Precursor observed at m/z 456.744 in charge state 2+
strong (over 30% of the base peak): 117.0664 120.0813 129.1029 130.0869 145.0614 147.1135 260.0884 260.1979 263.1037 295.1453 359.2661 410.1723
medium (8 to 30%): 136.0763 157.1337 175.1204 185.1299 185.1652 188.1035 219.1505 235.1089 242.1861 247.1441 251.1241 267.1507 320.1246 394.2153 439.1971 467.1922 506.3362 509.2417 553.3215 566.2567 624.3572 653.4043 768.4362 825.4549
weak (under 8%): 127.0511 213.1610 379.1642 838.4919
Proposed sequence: SGDFFVLK 0.99
Modified residues: none; Chemical formula: C44H65N9O12; Explained intensity: 87%; Cleavages seen: 7 of 7; Neutral mass: 911.473 Da
Ions assigned: a2 at 117.0664 | F immonium at 120.0813 | b2-H2O at 127.0511 | y1-H2O at 129.1029 | y1-NH3 at 130.0869 | b2 at 145.0614 | y1 at 147.1135 | int(VL-CO) at 185.1652 | int(VL) at 213.1610 | int(FV-CO) at 219.1505 | int(DF-CO) at 235.1089 | y2-H2O at 242.1861 | int(FV) at 247.1441 | b3 at 260.0884 | y2 at 260.1979 | int(DF) at 263.1037 | int(FF-CO) at 267.1507 | int(FF) at 295.1453 | int(GDF) at 320.1246 | y3 at 359.2661 | int(FFV) at 394.2153 | int(DFF) at 410.1723 | int(GDFF) at 467.1922 | y4 at 506.3362 | int(DFFV) at 509.2417 | y5 at 653.4043 | y6 at 768.4362 | y7 at 825.4549

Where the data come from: The proteins were cleaved with trypsin. Fragmentation | HCD.